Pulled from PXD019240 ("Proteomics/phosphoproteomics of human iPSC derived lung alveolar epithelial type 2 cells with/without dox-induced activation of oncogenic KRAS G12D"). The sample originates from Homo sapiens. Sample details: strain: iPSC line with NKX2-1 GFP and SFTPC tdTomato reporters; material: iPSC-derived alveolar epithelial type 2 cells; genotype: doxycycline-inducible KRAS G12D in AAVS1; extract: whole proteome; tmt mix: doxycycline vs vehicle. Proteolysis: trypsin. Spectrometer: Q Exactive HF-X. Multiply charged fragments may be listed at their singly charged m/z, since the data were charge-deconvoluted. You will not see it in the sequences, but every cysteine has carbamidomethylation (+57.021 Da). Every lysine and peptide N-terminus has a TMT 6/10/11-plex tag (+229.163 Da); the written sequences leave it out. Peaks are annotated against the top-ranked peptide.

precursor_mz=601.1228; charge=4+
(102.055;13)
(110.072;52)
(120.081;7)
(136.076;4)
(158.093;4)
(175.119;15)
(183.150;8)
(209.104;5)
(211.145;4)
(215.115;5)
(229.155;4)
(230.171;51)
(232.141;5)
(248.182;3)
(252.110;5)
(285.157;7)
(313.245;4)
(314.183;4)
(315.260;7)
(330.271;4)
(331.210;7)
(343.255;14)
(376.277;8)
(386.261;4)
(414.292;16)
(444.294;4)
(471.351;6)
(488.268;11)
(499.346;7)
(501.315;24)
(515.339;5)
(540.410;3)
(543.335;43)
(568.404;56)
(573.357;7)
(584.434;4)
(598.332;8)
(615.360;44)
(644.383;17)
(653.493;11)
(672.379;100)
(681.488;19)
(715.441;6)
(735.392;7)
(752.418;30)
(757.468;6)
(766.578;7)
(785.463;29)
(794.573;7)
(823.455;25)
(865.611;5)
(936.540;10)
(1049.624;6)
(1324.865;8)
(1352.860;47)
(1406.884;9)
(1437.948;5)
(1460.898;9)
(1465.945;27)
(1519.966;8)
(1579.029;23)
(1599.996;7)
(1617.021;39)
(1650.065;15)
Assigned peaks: y1+ +R at 175.119, y2+ +G at 232.141, y3+ +V at 331.210, y4+ +L at 444.294, y5+ +G at 501.315, y6+ +N at 615.360, y7+ +H at 752.418, y8+ +A at 823.455, y9+ +L at 936.540, y10+ +I at 1049.624, y11+ +K at 1406.884, y12+ +L at 1519.966, y13+ +P at 1617.021, b1+ +L at 343.255, b2+ +A at 414.292, b3+ +E at 543.335, b4+ +E at 672.379, b5+ +I at 785.463, b8+ +PLK at 1352.860, b9+ +I at 1465.945, b10+ +L at 1579.029, b11+ +A at 1650.065, y1-NH3+ at 158.093, y2-NH3+ at 215.115, y3-NH3+ at 314.183, y6-NH3+ at 598.332, y7-NH3+ at 735.392, y13-NH3+ at 1599.996, a1+ at 315.260, a3+ at 515.339, a4+ at 644.383, a5+ at 757.468, a8+ at 1324.865, a9+ at 1437.948, int. IP-CO at 183.150, int. AH at 209.104, int. IP at 211.145, int. HN at 252.110, int. NGL at 285.157, int. LK at 471.351, int. PLK at 568.404, int. LKI at 584.434, int. IPLK at 681.488, int. PLKIL at 794.573, int. PLKILA at 865.611, immonium E at 102.055, immonium H at 110.072, tag ion at 230.171
Leading candidate: LAEEIPLKILAHNGLVGR (99%)
Modifications: only the fixed ones; Chemical formula: C104[13C]8H191N27[15N]2O28; Calculated mass: 2400.4622 Da; Intensity explained: 90%; Cleavages seen: 17 of 17; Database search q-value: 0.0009; Protein match: Insulin-like growth factor 2 mRNA-binding protein 2 (IGF2BP2, Q9Y6M1); Residues: 271-288; Species: Homo sapiens; Order not fixed by the main ion series: none